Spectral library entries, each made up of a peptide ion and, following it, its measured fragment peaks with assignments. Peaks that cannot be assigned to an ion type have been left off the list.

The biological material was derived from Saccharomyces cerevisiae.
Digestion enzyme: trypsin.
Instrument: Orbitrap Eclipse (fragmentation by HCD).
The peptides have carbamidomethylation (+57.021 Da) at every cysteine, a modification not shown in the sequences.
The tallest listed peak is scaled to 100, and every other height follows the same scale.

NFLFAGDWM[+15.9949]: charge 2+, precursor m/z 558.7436
159.091|27 <immonium W>
166.053|63 <y1+>
219.112|4 <int(FA)>
233.165|11 <int(FL-CO)>
234.123|100 <a2+>
244.092|4 <int(AGD)>
245.091|6 <b2-NH3+>
261.159|13 <int(FL)>
262.118|55 <b2+>
288.133|13 <y2-CH4SO+>
302.113|4 <int(DW)>
352.131|54 <y2+>
357.191|12 <b3-H2O+>
358.176|6 <b3-NH3+>
359.134|8 <int(GDW)>
375.202|74 <b3+>
391.161|12 <int(FAGD)>
430.171|9 <int(AGDW)>
460.182|6 <y4-CH4SO+>
506.168|8 <y4-H2O+>
524.181|10 <y4+>
595.217|16 <y5+>
724.275|8 <y6-H2O+>
742.286|12 <y6+>
837.364|5 <y7-H2O+>
Match probability: 0.99

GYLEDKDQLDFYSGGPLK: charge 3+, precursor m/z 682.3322
193.096|100 <a2+>
221.091|42 <b2+>
243.132|12 <int(LE)>
334.174|11 <b3+>
357.248|16 <y3+>
414.270|19 <y4+>
471.290|22 <y5+>
558.324|59 <y6+>
654.296|10 <b11-NH3++>
721.387|62 <y7+>
734.384|12 <y13++>
791.885|25 <y14++>
821.373|14 <b7+>
847.412|19 <y15-H2O++>
856.411|21 <y15++>
856.911|25 <y15++ M+1>
868.454|49 <y8+>
912.951|20 <y16++>
913.449|28 <y16++ M+1>
949.422|24 <b8+>
983.476|65 <y9+>
1096.567|15 <y10+>
1177.538|19 <b10+>
1339.662|17 <y12+>
Match probability: 0.99

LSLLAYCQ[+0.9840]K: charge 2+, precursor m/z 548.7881
173.128|27 <a2+>
183.111|6 <b2-H2O+>
199.179|17 <int(LL-CO)>
201.123|30 <b2+>
227.174|8 <int(LL)>
258.144|6 <y2-H2O+>
290.077|6 <int(CQ[+0.9840])>
296.197|46 <b3-H2O+>
314.206|16 <b3+>
348.189|5 <int(LAY)>
427.292|6 <b4+>
436.185|27 <y3+>
599.249|38 <y4+>
670.285|100 <y5+>
783.368|74 <y6+>
896.453|48 <y7+>
983.481|48 <y8+>
Match probability: 0.98

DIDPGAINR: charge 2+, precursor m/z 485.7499
175.119|5 <y1+>
201.122|67 <a2+>
229.117|18 <b2+>
314.182|40 <y6++>
344.144|6 <b3+>
402.241|8 <y3+>
530.303|20 <y5+>
627.355|100 <y6+>
742.380|16 <y7+>
Match probability: 0.99